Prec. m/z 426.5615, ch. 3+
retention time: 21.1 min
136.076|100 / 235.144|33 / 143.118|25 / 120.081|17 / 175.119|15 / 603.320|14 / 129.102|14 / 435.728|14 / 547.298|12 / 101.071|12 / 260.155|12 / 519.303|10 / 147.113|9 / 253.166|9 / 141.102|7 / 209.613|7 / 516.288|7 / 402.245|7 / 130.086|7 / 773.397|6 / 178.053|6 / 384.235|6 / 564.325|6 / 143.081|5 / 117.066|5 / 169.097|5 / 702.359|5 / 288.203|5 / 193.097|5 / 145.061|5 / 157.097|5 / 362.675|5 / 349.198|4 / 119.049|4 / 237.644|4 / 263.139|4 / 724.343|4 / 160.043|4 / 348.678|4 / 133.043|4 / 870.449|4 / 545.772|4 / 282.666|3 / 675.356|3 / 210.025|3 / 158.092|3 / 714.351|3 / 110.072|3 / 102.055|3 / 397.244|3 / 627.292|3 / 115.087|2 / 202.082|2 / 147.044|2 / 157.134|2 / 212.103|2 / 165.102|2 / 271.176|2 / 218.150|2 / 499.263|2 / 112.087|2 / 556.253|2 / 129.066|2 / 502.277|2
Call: (cam)-LRGYQSNNLR - likely
Measured neutral mass: 1276.663 Da
Assignments: y1 175.119; y2 288.203; y3 402.245; y4 516.288; y5 603.320; b3 384.235; b4 547.298; b5 675.356; y1-NH3 158.092; y2-NH3 271.176; y4-NH3 499.263; y6-NH3 714.351; y9-NH3^2+ 545.772; a1 143.118; a4 519.303; int(SN) 202.082; Imm-Q 101.071; Imm-R-NH3 112.087; Imm-Y 136.076

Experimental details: Sample from Macrostomum lignano. The sample: strain: DV1; material: adhesive footprints. The digesting enzyme was trypsin. Acquisition details: instrument Q Exactive, fragmentation HCD.